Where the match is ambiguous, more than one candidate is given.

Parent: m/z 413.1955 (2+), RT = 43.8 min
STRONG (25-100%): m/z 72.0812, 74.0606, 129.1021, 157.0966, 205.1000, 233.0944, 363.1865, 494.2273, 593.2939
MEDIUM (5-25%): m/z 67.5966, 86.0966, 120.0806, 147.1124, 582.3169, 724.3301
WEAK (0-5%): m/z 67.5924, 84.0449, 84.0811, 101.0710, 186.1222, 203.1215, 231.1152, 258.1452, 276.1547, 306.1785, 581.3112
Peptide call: TMVMSEK (almost certain)
Mods: none
Precursor mass error: -0.9 ppm
Backbone bonds with an ion: 6 of 6
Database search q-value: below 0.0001
Protein match: ATP-dependent zinc metalloprotease FtsH (ftsH, Q88DV1)
Position in protein: 405-411
Species: Pseudomonas putida
Ion assignments: 72.08 = V immonium, 74.06 = a1, 84.04 = E-H2O immonium, 84.08 = K-NH3 immonium, 129.10 = y1-H2O, 147.11 = y1, 203.12 = int MV-CO, 205.10 = a2, 231.12 = int MV, 233.09 = b2, 258.15 = y2-H2O, 276.15 = y2, 363.19 = y3, 494.23 = y4, 593.29 = y5, 724.33 = y6

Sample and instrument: Sample organism: Pseudomonas putida KT2440. Enzyme used for proteolysis: trypsin. For these measurements the instrument was LTQ Orbitrap XL.